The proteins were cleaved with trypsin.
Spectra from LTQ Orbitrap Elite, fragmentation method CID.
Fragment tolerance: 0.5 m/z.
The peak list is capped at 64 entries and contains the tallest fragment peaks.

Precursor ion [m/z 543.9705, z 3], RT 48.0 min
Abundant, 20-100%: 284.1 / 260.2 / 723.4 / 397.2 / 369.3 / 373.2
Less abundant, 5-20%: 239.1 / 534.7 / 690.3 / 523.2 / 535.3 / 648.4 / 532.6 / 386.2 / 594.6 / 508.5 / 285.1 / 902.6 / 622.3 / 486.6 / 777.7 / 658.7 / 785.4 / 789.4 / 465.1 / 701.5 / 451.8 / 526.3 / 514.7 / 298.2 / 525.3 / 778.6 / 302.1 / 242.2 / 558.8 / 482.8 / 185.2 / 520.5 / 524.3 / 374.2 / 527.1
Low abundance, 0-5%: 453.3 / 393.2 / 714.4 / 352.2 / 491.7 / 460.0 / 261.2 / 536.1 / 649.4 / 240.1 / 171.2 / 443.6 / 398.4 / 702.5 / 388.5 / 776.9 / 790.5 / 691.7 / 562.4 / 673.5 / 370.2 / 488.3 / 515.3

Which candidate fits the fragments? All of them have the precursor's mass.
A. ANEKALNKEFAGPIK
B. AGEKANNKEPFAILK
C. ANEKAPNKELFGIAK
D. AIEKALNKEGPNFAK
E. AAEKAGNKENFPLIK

ANEKAPNKELFGIAK, listed as C. How many b and y ions match? 7 for A, 4 for B, 13 for C, 6 for D and 2 for E.

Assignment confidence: 0.99
Marked peaks: y4 (388.5), y5 (535.3), y6 (648.4), y7 (777.7), y8++ (453.3), y10++ (558.8), y10+++ (373.2), y11++ (594.6), y12++ (658.7), y13++ (723.4), b9++ (491.7), b11++ (622.3), b3-NH3 (298.2), y5 isotope (536.1), y6 isotope (649.4)